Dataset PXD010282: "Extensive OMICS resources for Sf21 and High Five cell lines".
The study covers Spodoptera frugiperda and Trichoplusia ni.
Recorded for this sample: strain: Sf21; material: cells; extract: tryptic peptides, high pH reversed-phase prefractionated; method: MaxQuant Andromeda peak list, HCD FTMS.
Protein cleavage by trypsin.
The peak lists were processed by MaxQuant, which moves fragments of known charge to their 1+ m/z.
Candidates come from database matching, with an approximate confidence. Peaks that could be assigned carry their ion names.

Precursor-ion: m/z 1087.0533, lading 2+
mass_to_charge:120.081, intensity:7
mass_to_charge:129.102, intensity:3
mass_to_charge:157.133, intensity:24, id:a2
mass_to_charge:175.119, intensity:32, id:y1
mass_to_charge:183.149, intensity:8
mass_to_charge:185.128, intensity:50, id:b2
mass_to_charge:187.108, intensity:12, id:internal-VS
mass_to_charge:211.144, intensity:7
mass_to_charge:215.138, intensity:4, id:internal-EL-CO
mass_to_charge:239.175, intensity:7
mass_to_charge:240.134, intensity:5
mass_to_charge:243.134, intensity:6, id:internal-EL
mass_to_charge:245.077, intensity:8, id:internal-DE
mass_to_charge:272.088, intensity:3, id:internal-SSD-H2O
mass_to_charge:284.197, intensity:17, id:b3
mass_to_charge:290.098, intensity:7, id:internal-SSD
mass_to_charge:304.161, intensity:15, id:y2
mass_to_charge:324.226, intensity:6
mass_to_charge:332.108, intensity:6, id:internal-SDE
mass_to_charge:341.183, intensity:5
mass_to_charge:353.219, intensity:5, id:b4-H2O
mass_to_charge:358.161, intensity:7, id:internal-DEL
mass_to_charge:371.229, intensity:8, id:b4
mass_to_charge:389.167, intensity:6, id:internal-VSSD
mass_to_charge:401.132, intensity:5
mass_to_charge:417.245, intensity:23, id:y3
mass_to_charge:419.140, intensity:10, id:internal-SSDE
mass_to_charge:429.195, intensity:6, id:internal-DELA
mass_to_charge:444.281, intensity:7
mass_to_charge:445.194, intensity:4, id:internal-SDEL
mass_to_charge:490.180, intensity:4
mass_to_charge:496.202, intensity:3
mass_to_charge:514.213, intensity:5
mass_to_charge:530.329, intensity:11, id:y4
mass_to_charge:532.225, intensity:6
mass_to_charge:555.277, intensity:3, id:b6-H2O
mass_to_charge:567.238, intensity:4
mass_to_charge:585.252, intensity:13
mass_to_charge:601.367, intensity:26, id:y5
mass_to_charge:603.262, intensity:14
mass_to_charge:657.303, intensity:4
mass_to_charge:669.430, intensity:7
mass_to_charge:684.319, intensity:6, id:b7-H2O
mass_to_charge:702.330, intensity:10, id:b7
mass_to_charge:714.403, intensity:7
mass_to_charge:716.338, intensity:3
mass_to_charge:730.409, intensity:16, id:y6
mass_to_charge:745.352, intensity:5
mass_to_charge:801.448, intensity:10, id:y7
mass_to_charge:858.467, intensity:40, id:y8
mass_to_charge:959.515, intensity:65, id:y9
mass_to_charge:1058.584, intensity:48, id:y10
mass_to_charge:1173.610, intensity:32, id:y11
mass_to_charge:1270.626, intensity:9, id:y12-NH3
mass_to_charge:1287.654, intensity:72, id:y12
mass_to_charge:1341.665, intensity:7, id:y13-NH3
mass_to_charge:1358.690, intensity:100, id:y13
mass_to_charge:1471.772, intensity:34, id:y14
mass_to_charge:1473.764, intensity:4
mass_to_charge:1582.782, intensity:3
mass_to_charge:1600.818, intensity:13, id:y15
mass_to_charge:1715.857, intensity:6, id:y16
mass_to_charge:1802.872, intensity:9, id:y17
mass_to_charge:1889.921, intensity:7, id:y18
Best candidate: ALVSSDELANDVTGAEALLER, 0.99
PTMs: none; Chemical formula: C91H153N25O36; Calculated mass: 2172.0910 Da; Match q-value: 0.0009; Protein: Spectrin alpha chain isoform X1 (LOC118262349, A0A9R0DVP7); Location: 1308-1328; Species: Spodoptera frugiperda; Specificity: one end was not made by the enzyme; Order not shown by the fragments: A1-L2